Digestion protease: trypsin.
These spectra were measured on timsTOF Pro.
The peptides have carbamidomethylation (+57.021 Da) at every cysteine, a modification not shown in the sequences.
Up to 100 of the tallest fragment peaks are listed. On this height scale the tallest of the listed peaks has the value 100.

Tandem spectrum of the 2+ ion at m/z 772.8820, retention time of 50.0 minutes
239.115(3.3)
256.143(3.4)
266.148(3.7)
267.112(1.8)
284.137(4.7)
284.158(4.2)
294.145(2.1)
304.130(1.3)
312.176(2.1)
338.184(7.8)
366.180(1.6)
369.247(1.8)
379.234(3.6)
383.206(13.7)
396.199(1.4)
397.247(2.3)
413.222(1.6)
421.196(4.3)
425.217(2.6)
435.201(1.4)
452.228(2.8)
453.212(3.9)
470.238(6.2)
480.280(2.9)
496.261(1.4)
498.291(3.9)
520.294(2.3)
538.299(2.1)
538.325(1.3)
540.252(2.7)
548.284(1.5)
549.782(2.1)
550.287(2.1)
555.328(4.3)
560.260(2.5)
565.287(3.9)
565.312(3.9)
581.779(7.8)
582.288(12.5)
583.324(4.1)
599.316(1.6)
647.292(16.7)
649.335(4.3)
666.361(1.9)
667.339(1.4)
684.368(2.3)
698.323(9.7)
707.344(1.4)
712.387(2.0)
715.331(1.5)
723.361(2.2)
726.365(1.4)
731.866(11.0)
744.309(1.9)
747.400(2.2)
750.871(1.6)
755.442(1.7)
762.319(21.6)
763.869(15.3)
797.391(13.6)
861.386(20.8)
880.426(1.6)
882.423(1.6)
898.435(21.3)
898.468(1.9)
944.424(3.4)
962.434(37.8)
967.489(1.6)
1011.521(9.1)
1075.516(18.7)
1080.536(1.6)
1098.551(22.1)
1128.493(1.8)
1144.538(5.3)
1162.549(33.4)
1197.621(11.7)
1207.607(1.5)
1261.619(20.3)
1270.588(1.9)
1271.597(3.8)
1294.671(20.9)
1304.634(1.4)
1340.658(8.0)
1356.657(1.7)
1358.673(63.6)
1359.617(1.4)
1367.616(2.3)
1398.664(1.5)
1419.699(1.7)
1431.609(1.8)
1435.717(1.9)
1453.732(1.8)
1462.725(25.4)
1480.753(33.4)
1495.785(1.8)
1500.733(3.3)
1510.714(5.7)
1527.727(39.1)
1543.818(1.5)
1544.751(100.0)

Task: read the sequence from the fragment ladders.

The 2+ precursor at m/z 772.8820 corresponds to a neutral mass of 1543.749 Da.

y ions: C-terminus first, starting mass water plus a proton (19.018):
y2 312.176: +293.158 = a mass that would fit H + R
y3 413.222: +101.046 = T
y4 560.260: +147.038 = M(+15.99)
y5 647.292: +87.032 = S
y6 762.319: +115.027 = D
y7 861.386: +99.067 = V
y8 962.434: +101.048 = T
y9 1075.516: +113.082 = L/I
y10 1162.549: +87.033 = S
y11 1261.619: +99.070 = V
y12 1358.673: +97.054 = P
Last y ion to whole peptide (MH+): 186.08 = W

b series | from N-terminus | start H+ (1.007):
b2 284.137: +283.130 = a mass that would fit P + W
b3 383.206: +99.069 = V
b4 470.238: +87.032 = S
b5 583.324: +113.086 = L/I
b6 684.368: +101.044 = T
b8 898.468: +214.100 = a mass that would fit D + V

That gives WPVSLTVDSM(ox)T[gap 293.158]; these steps do not settle the rest. Read L as L or I.

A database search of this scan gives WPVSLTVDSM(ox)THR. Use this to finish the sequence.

- HR: calculated 293.160, observed 293.158
The peptide's calculated mass is 1543.745 Da.

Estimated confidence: 99%
Fragment annotation:
312.176	y2
413.222	y3
560.260	y4
647.292	y5
762.319	y6
861.386	y7
962.434	y8
1075.516	y9
1162.549	y10
581.779	y10^2
1261.619	y11
1358.673	y12
284.137	b2
383.206	b3
470.238	b4
583.324	b5
684.368	b6
898.468	b8
396.199	y3-NH3
496.261	y4-CH4SO
698.323	y6-CH4SO
744.309	y6-H2O
797.391	y7-CH4SO
898.435	y8-CH4SO
944.424	y8-H2O
1011.521	y9-CH4SO
1098.551	y10-CH4SO
1144.538	y10-H2O
549.782	y10-CH4SO^2
1197.621	y11-CH4SO
1294.671	y12-CH4SO
1340.658	y12-H2O
452.228	b4-H2O
565.312	b5-H2O
666.361	b6-H2O
967.489	b9-H2O
256.143	a2
555.328	a5
763.869	p-H2O^2
1544.751	p
239.115	internal-TH
266.148	internal-PVS-H2O
284.158	internal-PVS
397.247	internal-PVSL
498.291	internal-PVSLT
550.287	y10-CH4SO^2 13C